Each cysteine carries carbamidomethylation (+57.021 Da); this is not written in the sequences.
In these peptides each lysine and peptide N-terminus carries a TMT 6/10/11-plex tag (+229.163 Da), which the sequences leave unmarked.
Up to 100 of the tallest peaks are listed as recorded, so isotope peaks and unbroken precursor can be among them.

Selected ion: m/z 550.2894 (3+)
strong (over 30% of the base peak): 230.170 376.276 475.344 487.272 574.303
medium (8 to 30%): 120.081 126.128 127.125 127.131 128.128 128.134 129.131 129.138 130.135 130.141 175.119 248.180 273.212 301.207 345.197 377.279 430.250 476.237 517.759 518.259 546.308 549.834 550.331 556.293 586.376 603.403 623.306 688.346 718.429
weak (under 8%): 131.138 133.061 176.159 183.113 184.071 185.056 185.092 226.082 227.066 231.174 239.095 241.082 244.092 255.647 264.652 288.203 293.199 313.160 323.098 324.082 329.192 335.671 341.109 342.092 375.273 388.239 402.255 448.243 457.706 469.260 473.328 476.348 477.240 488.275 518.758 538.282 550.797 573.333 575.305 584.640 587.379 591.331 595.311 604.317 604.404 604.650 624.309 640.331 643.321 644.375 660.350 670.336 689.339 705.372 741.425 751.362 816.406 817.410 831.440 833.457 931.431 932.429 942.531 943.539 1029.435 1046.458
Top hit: AEGSNQDDQVK
Reliability: 99%
Other contenders: -
Modifications: only the fixed ones | Monoisotopic mass: 1647.8470 Da | Error: -0.4 ppm | Explained intensity: 69% | Bond coverage: 10 of 10 | Precursor neutral mass: 1647.846 Da | Order not fixed by the main ion series: none
Peak labels:
m/z 126.128: tag reporter
m/z 127.125: tag reporter
m/z 127.131: tag reporter
m/z 128.128: tag reporter
m/z 128.134: tag reporter
m/z 129.131: tag reporter
m/z 129.138: tag reporter
m/z 130.135: tag reporter
m/z 130.141: tag reporter
m/z 131.138: tag reporter
m/z 230.170: tag ion
m/z 231.174: tag ion isotope
m/z 244.092: internal QD
m/z 273.212: a1
m/z 301.207: b1
m/z 376.276: y1
m/z 377.279: y1 isotope
m/z 402.255: a2
m/z 430.250: b2
m/z 469.260: b3-H2O
m/z 475.344: y2
m/z 476.348: y2 isotope
m/z 487.272: b3
m/z 488.275: b3 isotope
m/z 538.282: y7++
m/z 546.308: a4
m/z 556.293: b4-H2O
m/z 574.303: b4
m/z 575.305: b4 isotope
m/z 586.376: y3-NH3
m/z 587.379: y3-NH3 isotope
m/z 603.403: y3
m/z 604.404: y3 isotope
m/z 660.350: a5
m/z 670.336: b5-H2O
m/z 688.346: b5
m/z 718.429: y4
m/z 816.406: b6
m/z 817.410: b6 isotope
m/z 833.457: y5
m/z 931.431: b7
m/z 932.429: b7 isotope
m/z 1029.435: b8-NH3
m/z 1046.458: b8

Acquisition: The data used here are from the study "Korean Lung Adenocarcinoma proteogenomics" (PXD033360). Sample source (organism): Homo sapiens. Experimental condition: material: lung tissue; clinical group: never-smoker lung adenocarcinoma without EGFR or ALK alteration; extract: tryptic peptides, high-pH reversed-phase fraction, global proteome; fraction: 9. Protease used: trypsin. Which instrument and fragmentation? Q Exactive and HCD.